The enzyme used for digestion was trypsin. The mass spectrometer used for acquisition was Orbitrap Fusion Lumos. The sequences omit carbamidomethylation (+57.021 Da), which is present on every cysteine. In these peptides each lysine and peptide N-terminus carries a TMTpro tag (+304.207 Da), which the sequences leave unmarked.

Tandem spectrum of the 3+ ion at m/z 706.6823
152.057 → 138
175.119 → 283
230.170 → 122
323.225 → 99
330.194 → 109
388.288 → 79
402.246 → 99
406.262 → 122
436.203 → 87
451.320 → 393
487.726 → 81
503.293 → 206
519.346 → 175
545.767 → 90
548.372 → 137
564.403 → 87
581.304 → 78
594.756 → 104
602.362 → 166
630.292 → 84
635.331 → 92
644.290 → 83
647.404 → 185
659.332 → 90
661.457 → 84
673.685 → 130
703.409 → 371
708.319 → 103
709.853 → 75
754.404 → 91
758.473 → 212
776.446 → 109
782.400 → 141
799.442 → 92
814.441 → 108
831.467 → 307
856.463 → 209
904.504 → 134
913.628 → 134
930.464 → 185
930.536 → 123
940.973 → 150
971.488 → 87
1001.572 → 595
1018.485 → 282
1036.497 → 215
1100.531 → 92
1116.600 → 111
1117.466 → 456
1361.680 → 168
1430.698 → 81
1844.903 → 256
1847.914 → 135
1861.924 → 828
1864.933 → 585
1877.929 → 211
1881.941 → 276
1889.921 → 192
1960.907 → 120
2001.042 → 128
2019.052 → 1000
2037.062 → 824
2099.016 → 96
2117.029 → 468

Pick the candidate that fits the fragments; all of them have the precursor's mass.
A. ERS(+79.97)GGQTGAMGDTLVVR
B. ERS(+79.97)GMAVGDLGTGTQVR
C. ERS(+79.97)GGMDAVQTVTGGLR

C, ERS(+79.97)GGMDAVQTVTGGLR. Matches among the b and y ions: 3 for A, 6 for B and 15 for C.

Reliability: 99%
Ions assigned: y1 = 175.119, y4 = 402.246, y5 = 503.293, y6 = 602.362, y7 = 703.409, y8 = 831.467, y9 = 930.536, y10 = 1001.572, y11 = 1116.600, y14 = 1361.680, b5^2+ = 436.203, b7 = 1117.466, b8^2+ = 594.756, b9^2+ = 644.290, b10^2+ = 708.319, y8-NH3 = 814.441, y15-H3PO4 = 1430.698, b3-H3PO4^2+ = 330.194, b8-H3PO4^2+ = 545.767, b10-H3PO4^2+ = 659.332, b11-H3PO4^2+ = 709.853, a1 = 406.262